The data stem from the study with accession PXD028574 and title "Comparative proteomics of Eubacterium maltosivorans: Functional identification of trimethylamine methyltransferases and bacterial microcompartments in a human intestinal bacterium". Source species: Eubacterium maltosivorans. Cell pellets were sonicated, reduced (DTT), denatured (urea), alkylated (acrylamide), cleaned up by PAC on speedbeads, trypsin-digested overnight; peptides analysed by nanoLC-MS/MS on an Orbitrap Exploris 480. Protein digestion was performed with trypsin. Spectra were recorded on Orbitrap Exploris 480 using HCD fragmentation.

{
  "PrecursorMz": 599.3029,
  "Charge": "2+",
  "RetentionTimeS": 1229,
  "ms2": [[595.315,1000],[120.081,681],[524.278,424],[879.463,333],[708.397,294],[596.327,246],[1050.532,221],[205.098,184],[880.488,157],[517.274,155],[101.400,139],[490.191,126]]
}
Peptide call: FGNGNIAFTTR
Chance of being right: 99%
Monoisotopic mass: 1196.5938 Da | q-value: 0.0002 | From protein: (4Fe-4S)-binding protein (CPZ25_012140, A0A4P9CB53) | Species: Eubacterium maltosivorans | Measured neutral mass: 1196.591 Da | Residues whose order the peaks leave open: G4-N5, F8-R11
Interpreted peaks: [(524.278, "y4"), (595.315, "y5"), (708.397, "y6"), (879.463, "y8"), (1050.532, "y10"), (205.098, "b2"), (120.081, "imm(F)")]